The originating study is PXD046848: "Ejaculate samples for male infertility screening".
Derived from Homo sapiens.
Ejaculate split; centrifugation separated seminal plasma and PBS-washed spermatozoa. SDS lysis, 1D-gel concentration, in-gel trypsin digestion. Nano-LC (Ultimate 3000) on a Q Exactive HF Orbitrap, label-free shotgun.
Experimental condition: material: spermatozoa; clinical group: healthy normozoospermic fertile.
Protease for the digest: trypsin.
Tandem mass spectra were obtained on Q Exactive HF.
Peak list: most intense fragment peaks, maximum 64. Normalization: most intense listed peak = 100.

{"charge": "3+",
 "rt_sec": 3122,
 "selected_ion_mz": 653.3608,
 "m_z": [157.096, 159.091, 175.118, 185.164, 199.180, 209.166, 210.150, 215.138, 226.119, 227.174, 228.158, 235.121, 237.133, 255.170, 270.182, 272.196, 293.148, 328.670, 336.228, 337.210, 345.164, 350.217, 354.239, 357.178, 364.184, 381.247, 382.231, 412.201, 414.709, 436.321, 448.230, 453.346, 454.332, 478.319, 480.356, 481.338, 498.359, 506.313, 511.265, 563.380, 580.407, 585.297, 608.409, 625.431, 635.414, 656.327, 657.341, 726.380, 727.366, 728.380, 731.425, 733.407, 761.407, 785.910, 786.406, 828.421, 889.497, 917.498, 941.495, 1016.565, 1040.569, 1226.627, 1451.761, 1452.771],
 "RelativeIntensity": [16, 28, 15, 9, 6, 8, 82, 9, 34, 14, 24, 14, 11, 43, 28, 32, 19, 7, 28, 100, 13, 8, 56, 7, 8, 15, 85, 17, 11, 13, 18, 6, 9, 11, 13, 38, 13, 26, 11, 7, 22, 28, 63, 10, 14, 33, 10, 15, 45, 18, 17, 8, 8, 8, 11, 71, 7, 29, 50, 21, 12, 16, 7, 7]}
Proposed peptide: unidentified